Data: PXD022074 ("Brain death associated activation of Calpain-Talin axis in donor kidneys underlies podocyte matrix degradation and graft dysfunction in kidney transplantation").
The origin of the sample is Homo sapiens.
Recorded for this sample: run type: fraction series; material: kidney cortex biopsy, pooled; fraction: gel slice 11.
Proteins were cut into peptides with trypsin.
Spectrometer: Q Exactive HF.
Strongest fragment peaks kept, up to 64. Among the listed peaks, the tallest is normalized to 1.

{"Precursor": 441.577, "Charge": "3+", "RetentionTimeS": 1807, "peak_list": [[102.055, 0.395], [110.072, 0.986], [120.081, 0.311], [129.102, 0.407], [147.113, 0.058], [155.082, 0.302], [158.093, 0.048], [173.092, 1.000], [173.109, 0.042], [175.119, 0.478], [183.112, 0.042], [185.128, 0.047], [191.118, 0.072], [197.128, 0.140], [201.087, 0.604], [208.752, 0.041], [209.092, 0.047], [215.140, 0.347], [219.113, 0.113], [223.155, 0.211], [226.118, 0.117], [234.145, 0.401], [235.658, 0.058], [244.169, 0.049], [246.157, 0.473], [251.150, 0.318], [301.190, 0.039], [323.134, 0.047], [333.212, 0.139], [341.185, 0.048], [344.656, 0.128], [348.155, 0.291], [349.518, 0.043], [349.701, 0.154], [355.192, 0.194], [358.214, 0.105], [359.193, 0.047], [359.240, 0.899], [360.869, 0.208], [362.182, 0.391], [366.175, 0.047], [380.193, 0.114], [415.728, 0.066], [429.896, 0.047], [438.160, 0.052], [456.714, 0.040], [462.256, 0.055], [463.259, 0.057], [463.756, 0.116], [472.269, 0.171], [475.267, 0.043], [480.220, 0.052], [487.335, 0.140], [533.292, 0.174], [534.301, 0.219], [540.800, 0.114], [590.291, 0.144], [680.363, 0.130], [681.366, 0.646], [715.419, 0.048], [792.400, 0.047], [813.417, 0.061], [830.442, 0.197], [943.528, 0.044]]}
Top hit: ELHLDNNKLAR
Estimated confidence: 0.99
Other contenders: none
Molecular formula: C56H95N19O18; Theoretical neutral mass: 1321.7102 Da; Intensity explained: 52%; Species: Homo sapiens; Measured neutral mass: 1321.709 Da
Peak labels:
| m/z | ion |
|---|---|
| 102.055 | a1 |
| 110.072 | imm H |
| 158.093 | y1-NH3 |
| 175.119 | y1 |
| 185.128 | int. LA |
| 215.140 | a2 |
| 223.155 | int. LH-CO |
| 235.658 | y4-NH3++ |
| 244.169 | y4++ |
| 246.157 | y2 |
| 251.150 | int. LH |
| 301.190 | y5++ |
| 349.701 | y6-NH3++ |
| 358.214 | y6++ |
| 359.240 | y3 |
| 360.869 | y9+++ |
| 362.182 | b3-H2O |
| 366.175 | int. HLD |
| 380.193 | b3 |
| 415.728 | y7++ |
| 463.259 | y8-H2O++ |
| 463.756 | y8-NH3++ |
| 472.269 | y8++ |
| 475.267 | b4-H2O |
| 480.220 | int. HLDN |
| 487.335 | y4 |
| 540.800 | y9++ |
| 590.291 | b5-H2O |
| 715.419 | y6 |
| 813.417 | y7-NH3 |
| 830.442 | y7 |
| 943.528 | y8 |